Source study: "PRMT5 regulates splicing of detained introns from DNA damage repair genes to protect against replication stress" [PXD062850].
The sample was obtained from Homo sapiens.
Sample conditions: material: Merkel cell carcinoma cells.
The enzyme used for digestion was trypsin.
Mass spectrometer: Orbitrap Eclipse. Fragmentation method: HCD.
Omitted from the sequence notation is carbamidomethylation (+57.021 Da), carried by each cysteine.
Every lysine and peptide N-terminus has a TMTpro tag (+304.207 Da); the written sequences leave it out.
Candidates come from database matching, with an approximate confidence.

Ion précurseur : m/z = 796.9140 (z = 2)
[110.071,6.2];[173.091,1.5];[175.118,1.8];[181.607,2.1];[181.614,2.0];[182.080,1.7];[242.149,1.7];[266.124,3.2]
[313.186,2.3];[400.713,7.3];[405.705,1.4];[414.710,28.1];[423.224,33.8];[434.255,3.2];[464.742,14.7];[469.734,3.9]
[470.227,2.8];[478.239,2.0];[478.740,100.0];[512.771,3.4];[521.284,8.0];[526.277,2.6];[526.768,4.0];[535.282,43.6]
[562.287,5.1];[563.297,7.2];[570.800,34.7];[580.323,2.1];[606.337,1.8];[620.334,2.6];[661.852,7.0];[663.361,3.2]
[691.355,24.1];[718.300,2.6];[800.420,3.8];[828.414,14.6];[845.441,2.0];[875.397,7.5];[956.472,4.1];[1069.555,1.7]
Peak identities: 182.080: y1 +Y, 434.255: b1 +E, 563.297: b2 +E, 691.355: b3 +Q, 828.414: b4 +H, 956.472: b5 +Q, 478.740: b5++, 1069.555: b6 +L, 535.282: b6++, 570.800: b7++ +A, 620.334: b8++ +V, 469.734: b5-H2O++, 470.227: b5-NH3++, 526.277: b6-H2O++, 526.768: b6-NH3++, 562.287: b7-NH3++, 661.852: b9-H2O++, 663.361: a3, 800.420: a4, 173.091: int TA, 242.149: int QL, 266.124: int QH, 313.186: int QLA, 110.071: Imm-H
Proposed sequence: EEQHQLAVTAY
Estimated probability: 99%
Mods: only the fixed ones | Error: -2.0 ppm | Share of listed intensity explained: 70% | From protein: Eukaryotic translation initiation factor 3 subunit A (EIF3A, Q14152) | Residues: 547-557 | Protein's organism: Homo sapiens | Residues the ladder does not order: T9-A10